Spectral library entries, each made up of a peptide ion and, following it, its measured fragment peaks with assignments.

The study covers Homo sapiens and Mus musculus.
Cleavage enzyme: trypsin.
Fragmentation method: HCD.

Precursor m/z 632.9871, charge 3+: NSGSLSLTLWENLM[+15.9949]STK
- 101.0714: 8
- 102.0552: 11 = imm. E
- 104.0532: 8 = imm. M
- 120.0811: 63
- 129.1027: 19 = y1-H2O+
- 130.0658: 17
- 130.0865: 11 = y1-NH3+
- 132.0808: 10
- 136.0759: 31
- 143.1176: 16
- 147.1136: 19 = y1+
- 157.1338: 8
- 159.0919: 100 = y3-H2O++
- 163.1116: 8
- 169.1332: 10
- 170.0603: 10
- 171.1128: 9
- 173.0920: 11
- 173.1285: 16
- 174.0874: 13 = a2+
- 175.1197: 15
- 185.1652: 9
- 187.1076: 25
- 187.1446: 14
- 197.1288: 8
- 199.1803: 18
- 200.1398: 10
- 201.0867: 8
- 201.1236: 22
- 202.0831: 17 = b2+
- 211.1439: 7
- 215.1033: 32
- 215.1391: 11
- 217.0825: 13
- 217.1054: 21
- 217.1335: 10
- 227.1754: 14
- 228.1348: 8
- 229.1186: 12
- 233.1664: 16
- 242.1497: 7
- 284.1610: 7
- 328.1221: 7 = b4-H2O+
- 328.1883: 15
- 335.1921: 12 = y3+
- 346.1350: 7 = b4+
- 418.2295: 8 = y4-CH4SO+
- 441.2088: 7 = b5-H2O+
- 482.2303: 11 = y4+
- 645.3569: 9 = y6-CH4SO+
- 707.3455: 7
- 709.3565: 21 = y6+
- 724.3561: 11
- 742.3746: 12 = b8-H2O+
- 774.3955: 14
- 823.4132: 11
- 824.4224: 17
- 825.5381: 7
- 838.3995: 33 = y7+
- 917.4941: 6
- 937.5099: 11
- 960.4720: 17
- 1007.5229: 10
- 1024.4799: 28 = y8+
ID confidence: 99%

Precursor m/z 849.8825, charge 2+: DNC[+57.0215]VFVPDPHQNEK
- 107.1583: 4
- 120.0813: 3 = imm. F
- 129.1021: 4 = y1-H2O+
- 133.0432: 26 = imm. C(cam)
- 147.1124: 4 = y1+
- 175.1190: 4
- 219.1497: 3 = int(VF-CO)
- 230.0774: 15 = b2+
- 232.1105: 5 = int(C[+57.0215]V-CO)
- 235.1185: 6 = int(PH)
- 247.1038: 13
- 247.1431: 4 = int(VF)
- 260.1061: 6 = int(C[+57.0215]V)
- 275.0797: 3 = int(NC[+57.0215])
- 283.1394: 3
- 299.0990: 43
- 303.3956: 4
- 303.4341: 4
- 353.1443: 3
- 362.1109: 5 = a3+
- 363.1758: 5 = int(PHQ)
- 370.1726: 4
- 373.0809: 2 = b3-NH3+
- 374.1516: 4 = int(NC[+57.0215]V)
- 380.1571: 6
- 381.1407: 6
- 387.2402: 3
- 390.1078: 49 = b3+
- 390.1957: 3 = y3+
- 398.1676: 41
- 407.1726: 6 = int(C[+57.0215]VF)
- 436.2390: 7
- 444.1507: 3
- 447.1978: 3 = int(PDPH)
- 472.1486: 7 = b4-NH3+
- 477.2188: 4 = int(PHQN)
- 482.7274: 3 = y8++
- 489.1771: 23 = b4+
- 500.2346: 3
- 501.2285: 6 = y4-NH3+
- 518.2548: 7 = y4+
- 528.2091: 3
- 543.2231: 2
- 545.2346: 5
- 575.2573: 6 = int(PDPHQ)
- 606.2604: 5 = int(PHQNE)
- 608.2496: 3 = a5+
- 619.2218: 8 = b5-NH3+
- 636.2458: 12 = b5+
- 655.3184: 4 = y5+
- 690.2888: 3
- 704.3726: 2
- 718.2863: 3 = b6-NH3+
- 734.3582: 6 = y6-H2O+
- 735.3403: 9 = y12++
- 752.2113: 3
- 752.3694: 100 = y6+
- 821.4008: 2
- 832.4374: 5
- 947.4297: 3 = y8-NH3+
- 964.4491: 73 = y8+
- 1063.5200: 18 = y9+
- 1210.5905: 19 = y10+
- 1309.6405: 4 = y11+
ID confidence: 99%

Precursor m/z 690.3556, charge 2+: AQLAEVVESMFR
- 101.0712: 16 = imm. Q
- 102.0554: 12 = imm. E
- 104.0531: 17 = imm. M
- 120.0811: 72 = imm. F
- 129.1029: 20
- 130.0864: 10
- 136.0761: 85
- 141.1026: 8
- 143.1180: 10
- 147.1127: 18
- 150.0586: 9
- 157.1339: 12 = int(LA-CO)
- 159.0780: 6
- 159.0921: 14
- 163.1119: 16
- 166.0503: 8
- 169.0970: 10
- 169.1334: 13
- 171.1136: 19
- 171.1493: 8
- 173.1282: 12
- 175.1194: 30 = y1+
- 183.0764: 27 = b2-NH3+
- 183.1498: 8
- 185.1284: 14 = int(LA)
- 185.1646: 9
- 187.1444: 13
- 197.1293: 10
- 199.1809: 11
- 200.1032: 100 = b2+
- 200.1366: 6
- 201.0876: 7 = int(AE)
- 201.1234: 17 = int(EV-CO)
- 207.1140: 8
- 211.1435: 7
- 214.1189: 8
- 215.1401: 10
- 217.1372: 7
- 227.1754: 7
- 228.1340: 16
- 229.1175: 10 = int(EV)
- 233.1649: 9
- 242.1490: 9 = int(QL)
- 244.0909: 8
- 249.1605: 10
- 260.1976: 8
- 261.1584: 7
- 296.1600: 8 = b3-NH3+
- 303.4199: 15
- 313.1868: 28 = b3+
- 314.1703: 7 = int(LAE)
- 322.1873: 7 = y2+
- 446.2742: 9
- 447.2597: 7
- 540.2600: 15 = y4+
- 645.3729: 7
- 669.2979: 19 = y5+
- 721.4911: 7
- 768.3711: 33 = y6+
- 867.4378: 28 = y7+
- 890.4583: 11
- 996.4835: 31 = y8+
- 1067.5209: 45 = y9+
- 1180.6073: 35 = y10+
ID confidence: 99%